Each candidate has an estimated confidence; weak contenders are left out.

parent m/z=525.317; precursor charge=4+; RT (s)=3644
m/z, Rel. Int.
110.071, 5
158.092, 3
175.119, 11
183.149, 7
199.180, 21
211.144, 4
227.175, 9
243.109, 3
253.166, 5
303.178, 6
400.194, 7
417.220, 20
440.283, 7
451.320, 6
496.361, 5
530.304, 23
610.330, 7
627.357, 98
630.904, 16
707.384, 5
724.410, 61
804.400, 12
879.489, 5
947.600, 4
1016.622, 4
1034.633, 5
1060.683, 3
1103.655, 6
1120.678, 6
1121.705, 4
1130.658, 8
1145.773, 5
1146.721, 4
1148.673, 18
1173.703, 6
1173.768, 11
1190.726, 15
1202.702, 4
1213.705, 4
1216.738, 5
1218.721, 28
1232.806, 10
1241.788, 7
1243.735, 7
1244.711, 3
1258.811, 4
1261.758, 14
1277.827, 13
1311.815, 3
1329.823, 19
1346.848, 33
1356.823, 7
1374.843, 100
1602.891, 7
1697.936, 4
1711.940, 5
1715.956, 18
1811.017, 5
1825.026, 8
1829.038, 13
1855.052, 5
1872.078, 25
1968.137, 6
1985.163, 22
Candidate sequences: {"(+304.21)-ILIRPLYSNPPLNGAR": "99%"}
Modified residues: a TMTpro tag on the N-terminus
Calculated monoisotopic mass: 2097.2383 Da
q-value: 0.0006
Neutral mass: 2097.239 Da
Assignments: 158.092 is y(1)-NH3 | 175.119 is y(1) | 183.149 is internal-PL-CO | 199.180 is internal-LI-CO | 211.144 is internal-PL | 227.175 is internal-LI | 243.109 is internal-NGA | 303.178 is y(3) | 400.194 is y(4)-NH3 | 417.220 is y(4) | 530.304 is y(5) | 610.330 is y(6)-NH3 | 627.357 is y(6) | 630.904 is b(8) 2+ | 707.384 is y(7)-NH3 | 724.410 is y(7) | 1145.773 is a(7) | 1173.768 is b(7) | 1346.848 is a(9) | 1356.823 is b(9)-H2O | 1374.843 is b(9)

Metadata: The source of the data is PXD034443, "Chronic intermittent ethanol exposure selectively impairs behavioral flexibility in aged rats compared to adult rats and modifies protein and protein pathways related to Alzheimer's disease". The sample analysed here came from Rattus norvegicus. Sample conditions: material: hippocampus; time: young adult (8 weeks old at start); tmt mix: ethanol gavage and water gavage rats; fraction: 4. The peptides come from proteins digested with trypsin. Acquisition was done on Q Exactive HF.